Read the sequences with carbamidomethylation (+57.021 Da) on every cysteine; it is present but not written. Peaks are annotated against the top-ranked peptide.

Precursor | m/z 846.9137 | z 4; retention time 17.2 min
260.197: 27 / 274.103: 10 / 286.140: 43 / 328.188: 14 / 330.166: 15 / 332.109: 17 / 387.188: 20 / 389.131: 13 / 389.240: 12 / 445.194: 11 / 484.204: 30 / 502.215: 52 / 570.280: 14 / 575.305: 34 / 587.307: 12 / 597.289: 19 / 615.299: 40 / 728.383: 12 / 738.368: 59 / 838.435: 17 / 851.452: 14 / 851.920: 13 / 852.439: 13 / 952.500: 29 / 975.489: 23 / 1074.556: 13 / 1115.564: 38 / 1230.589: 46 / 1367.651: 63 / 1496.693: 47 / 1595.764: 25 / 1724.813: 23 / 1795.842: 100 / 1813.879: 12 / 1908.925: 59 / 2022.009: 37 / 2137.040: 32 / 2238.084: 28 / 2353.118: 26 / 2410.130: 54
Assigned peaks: b_3+ 328.188, y_6-NH3+ 587.307, y_8+ 838.435, y_16++ 851.920, y_9+ 975.489, y_10+ 1074.556, y_17-H2O+ 1813.879, b_22+ 2410.130
Suggested sequence: VIDMSSGYLNLNFVEPSSEDIVHSFGVDVSK (prob. 60%)
Measured neutral mass: 3383.626 Da

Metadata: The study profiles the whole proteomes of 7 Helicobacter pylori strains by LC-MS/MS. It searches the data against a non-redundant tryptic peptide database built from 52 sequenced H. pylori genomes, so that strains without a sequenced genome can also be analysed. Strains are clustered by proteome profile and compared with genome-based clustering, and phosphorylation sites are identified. Recorded for this sample: organism: Helicobacter pylori. Proteins were subjected to digestion with trypsin.